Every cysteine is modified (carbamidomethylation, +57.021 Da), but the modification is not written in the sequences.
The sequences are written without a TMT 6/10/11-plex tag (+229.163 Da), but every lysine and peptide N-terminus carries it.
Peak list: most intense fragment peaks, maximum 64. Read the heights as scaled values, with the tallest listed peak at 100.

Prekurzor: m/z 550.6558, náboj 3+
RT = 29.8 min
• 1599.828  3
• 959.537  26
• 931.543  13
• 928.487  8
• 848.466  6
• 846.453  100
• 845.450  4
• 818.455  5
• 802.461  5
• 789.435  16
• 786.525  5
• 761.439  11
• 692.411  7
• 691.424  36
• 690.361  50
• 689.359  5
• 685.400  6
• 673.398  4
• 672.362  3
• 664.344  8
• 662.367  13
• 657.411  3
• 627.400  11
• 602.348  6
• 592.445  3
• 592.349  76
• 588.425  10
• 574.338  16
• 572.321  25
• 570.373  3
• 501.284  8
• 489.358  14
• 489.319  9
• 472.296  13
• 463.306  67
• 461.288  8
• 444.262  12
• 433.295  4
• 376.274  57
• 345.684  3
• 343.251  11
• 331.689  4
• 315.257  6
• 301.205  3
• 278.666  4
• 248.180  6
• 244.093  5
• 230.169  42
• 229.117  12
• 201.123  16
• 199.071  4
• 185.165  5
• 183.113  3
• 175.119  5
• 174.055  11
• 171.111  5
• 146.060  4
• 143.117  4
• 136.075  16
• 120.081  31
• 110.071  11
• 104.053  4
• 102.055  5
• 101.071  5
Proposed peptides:
- LEW(diox)VGLVESK - 90%
PTMs: dioxidation on W3
Chemical formula: C70[13C]8H126N14[15N]2O22
Calculated mass: 1648.9442 Da
Precursor error: +0.8 ppm
Intensity explained: 66%
Cleavages seen: 9 of 9
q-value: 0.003
Order not shown by the fragments: none
Matched peaks: 376.274 [y1], 463.306 [y2], 592.349 [y3], 691.424 [y4], 343.251 [b1], 472.296 [b2], 690.361 [b3], 789.435 [b4], 846.453 [b5], 959.537 [b6], 574.338 [y3-H2O], 315.257 [a1], 662.367 [a3], 761.439 [a4], 818.455 [a5], 931.543 [a6], 143.117 [internal-GL-CO], 171.111 [internal-GL], 201.123 [internal-VE-CO], 229.117 [internal-VE], 102.055 [imm. E], 230.169 [cleaved tag]

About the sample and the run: Taxonomy: Gallus gallus. Conditions of this sample: strain: specific-pathogen-free chicken; material: bursa of Fabricius; fraction: 5. Digestion of the proteins employed trypsin. Peptides were fragmented with HCD and the spectra were recorded on Q Exactive Plus.